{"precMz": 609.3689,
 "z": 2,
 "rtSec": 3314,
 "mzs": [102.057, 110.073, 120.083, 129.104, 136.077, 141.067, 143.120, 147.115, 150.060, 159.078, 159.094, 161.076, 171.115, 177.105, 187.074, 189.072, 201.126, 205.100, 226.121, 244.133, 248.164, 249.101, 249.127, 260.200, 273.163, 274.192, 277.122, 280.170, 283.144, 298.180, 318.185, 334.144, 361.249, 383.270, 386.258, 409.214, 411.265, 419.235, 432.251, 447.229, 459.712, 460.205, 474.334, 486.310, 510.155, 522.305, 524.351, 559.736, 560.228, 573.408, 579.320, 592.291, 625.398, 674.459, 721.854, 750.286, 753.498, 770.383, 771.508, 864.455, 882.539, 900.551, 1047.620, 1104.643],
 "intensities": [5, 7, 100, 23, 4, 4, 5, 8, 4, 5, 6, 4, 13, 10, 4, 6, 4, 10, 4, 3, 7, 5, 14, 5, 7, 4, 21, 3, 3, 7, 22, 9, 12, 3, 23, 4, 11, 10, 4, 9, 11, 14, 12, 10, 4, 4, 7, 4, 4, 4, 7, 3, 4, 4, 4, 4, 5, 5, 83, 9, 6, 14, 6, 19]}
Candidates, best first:
1. LGFEPTVILTK - 0.99
PTMs: none; Molecular formula: C58H96N12O16; Monoisotopic mass: 1216.7067 Da; Mass error: +13.6 ppm; Share of listed intensity explained: 74%; Bond coverage: 10 of 10; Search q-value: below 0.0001; Protein: Beta-lactamase class C and other penicillin binding proteins (C122C_0960, A0A9Q3XUF8); Position in protein: 342-352; Protein's organism: Leuconostoc gasicomitatum
Peak annotations: 120.083 imm F | 771.508 y7+ | 129.104 y1-H2O+ | 386.258 y7++ | 318.185 b3+ | 277.122 internal FE | 1104.643 y10+ | 900.551 y8+ | 249.127 internal FE-CO | 171.115 b2+ | 361.249 y3+ | 474.334 y4+ | 411.265 internal PTVI | 419.235 a4+ | 205.100 internal GF | 177.105 internal GF-CO | 447.229 b4+ | 334.144 internal GFE | 147.115 y1+ | 524.351 internal PTVIL | 298.180 internal PTV | 248.164 y2+ | 882.539 y8-H2O+ | 1047.620 y9+ | 102.057 imm E | 143.120 a2+ | 753.498 y7-H2O+ | 674.459 y6+ | 201.126 internal TV | 625.398 internal PTVILT | 573.408 y5+ | 280.170 internal PTV-H2O

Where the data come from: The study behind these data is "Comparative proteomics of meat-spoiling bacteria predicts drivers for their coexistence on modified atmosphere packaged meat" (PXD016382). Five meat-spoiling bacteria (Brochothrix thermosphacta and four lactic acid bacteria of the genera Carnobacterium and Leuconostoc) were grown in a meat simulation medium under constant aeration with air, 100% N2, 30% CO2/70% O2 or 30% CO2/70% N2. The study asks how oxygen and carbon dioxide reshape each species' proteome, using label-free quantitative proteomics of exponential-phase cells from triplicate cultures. Recorded for this sample: material: bacterial cells; medium: meat simulation medium; time: exponential growth phase. Digested with trypsin. Fragment spectra were generated by HCD and measured on Q Exactive HF-X.